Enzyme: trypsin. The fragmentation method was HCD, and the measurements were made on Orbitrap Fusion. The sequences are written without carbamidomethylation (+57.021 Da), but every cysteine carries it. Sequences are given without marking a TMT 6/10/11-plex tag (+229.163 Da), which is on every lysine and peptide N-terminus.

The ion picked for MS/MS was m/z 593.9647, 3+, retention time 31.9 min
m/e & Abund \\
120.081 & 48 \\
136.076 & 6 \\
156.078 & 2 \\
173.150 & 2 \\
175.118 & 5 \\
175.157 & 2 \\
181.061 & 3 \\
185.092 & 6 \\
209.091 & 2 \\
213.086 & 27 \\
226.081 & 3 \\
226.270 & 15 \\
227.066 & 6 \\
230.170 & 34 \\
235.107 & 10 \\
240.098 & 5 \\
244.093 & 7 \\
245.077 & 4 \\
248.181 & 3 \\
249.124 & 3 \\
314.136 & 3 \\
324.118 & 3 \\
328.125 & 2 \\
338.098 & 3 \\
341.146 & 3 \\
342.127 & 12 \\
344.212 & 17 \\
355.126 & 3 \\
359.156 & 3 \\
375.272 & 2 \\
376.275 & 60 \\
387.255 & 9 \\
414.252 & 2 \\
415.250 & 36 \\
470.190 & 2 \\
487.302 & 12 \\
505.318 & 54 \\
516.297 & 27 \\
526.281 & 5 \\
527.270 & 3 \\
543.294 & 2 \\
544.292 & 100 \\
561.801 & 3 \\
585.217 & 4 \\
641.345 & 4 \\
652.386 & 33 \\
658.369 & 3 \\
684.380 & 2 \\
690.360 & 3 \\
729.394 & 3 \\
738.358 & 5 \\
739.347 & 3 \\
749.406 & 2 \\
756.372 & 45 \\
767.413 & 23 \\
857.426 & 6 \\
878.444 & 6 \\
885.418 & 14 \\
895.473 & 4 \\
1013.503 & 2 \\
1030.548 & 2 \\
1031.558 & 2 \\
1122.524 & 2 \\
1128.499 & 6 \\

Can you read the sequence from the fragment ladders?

Precursor at m/z 593.9647 and 3+, hence neutral mass 1778.872 Da.

y series, C-terminal end first, starting from the mass of water plus a proton (19.018):
y1 376.275: +357.257 = K(+229.16)
y2 505.318: +129.043 = E
y3 652.386: +147.068 = F
y4 767.413: +115.027 = D
y5 895.473: +128.060 = Q
The gap from the last y ion to the whole peptide (MH+) is 884.41, which corresponds to a gap, not read here

b series, N-terminal residue first, counted from a proton (1.007):
b1 344.212: +343.205 = N with the terminal +229.16
b2 415.250: +71.038 = A
b3 544.292: +129.042 = E
b4 641.345: +97.053 = P
b5 756.372: +115.027 = D
b6 885.418: +129.046 = E
b8 1128.499: +243.081 = a gap (could be D + Q, or E + N, or G + W, in either order)
(MH+ - H2O) less the final b ion: 633.37 = a gap, not read here

The matching sequence is NAEPDEQDFEK, which has a calculated mass of 1778.873 Da.

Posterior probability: 99%
Ions assigned: 120.081 immonium F, 185.092 internal PD-CO, 213.086 internal PD, 227.066 internal DE-H2O, 230.170 cleaved tag, 244.093 internal QD, 245.077 internal DE, 324.118 internal EPD-H2O, 342.127 internal EPD, 344.212 b(1), 376.275 y(1), 387.255 a(2), 415.250 b(2), 470.190 internal PDEQ, 487.302 y(2)-H2O, 505.318 y(2), 516.297 a(3), 526.281 b(3)-H2O, 527.270 b(3)-NH3, 544.292 b(3), 585.217 internal PDEQD, 641.345 b(4), 652.386 y(3), 738.358 b(5)-H2O, 739.347 b(5)-NH3, 749.406 y(4)-H2O, 756.372 b(5), 767.413 y(4), 878.444 y(5)-NH3, 885.418 b(6), 895.473 y(5), 1122.524 y(7)-NH3, 1128.499 b(8)